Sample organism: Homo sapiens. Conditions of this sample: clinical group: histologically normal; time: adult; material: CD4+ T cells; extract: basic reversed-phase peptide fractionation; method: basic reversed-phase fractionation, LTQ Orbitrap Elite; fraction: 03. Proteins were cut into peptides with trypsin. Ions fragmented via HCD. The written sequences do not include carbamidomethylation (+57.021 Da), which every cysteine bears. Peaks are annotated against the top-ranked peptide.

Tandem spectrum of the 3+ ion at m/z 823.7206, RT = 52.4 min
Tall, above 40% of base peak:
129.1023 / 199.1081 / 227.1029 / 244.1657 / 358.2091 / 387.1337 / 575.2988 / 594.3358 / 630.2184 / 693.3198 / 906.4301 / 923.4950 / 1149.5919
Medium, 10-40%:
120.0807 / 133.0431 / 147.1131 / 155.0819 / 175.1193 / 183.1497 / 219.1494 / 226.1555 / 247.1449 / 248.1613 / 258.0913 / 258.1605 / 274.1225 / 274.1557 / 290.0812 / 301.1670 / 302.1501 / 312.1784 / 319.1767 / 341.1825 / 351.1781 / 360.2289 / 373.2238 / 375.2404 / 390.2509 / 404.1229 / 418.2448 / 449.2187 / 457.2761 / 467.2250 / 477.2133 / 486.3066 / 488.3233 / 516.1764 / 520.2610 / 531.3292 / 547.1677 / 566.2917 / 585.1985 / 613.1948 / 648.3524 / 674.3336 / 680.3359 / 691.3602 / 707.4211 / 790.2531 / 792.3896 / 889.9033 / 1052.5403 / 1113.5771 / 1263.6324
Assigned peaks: 147.1131 y1, 244.1657 y2, 358.2091 y3, 457.2761 y4, 594.3358 y5, 707.4211 y6, 923.4950 y8, 1052.5403 y9, 1149.5919 y10, 575.2988 y10++, 1263.6324 y11, 889.9033 y15++, 319.1767 b2, 418.2448 b3, 531.3292 b4, 691.3602 b5, 129.1023 y1-H2O, 226.1555 y2-H2O, 341.1825 y3-NH3, 566.2917 y10-H2O++, 301.1670 b2-H2O, 302.1501 b2-NH3, 674.3336 b5-NH3, 390.2509 a3, 199.1081 PE-CO internal, 219.1494 FV-CO internal, 227.1029 PE internal, 247.1449 FV internal, 258.0913 CP internal, 274.1225 LC internal, 290.0812 EC internal, 351.1781 HVN internal, 360.2289 FVL internal, 387.1337 CPE internal, 404.1229 CEN internal, 467.2250 TDLH internal, 516.1764 PECE internal, 520.2610 FVLC internal, 547.1677 CPEC internal, 630.2184 PECEN internal, 693.3198 PETDLH internal, 120.0807 imm(F), 133.0431 imm(C(cam))
First choice: (carb)-KFVLCPECENPETDLHVNPK, 0.99
Theoretical neutral mass: 2468.1464 Da
Matched intensity: 75%
Backbone bonds with an ion: 14 of 19
Neutral mass: 2468.140 Da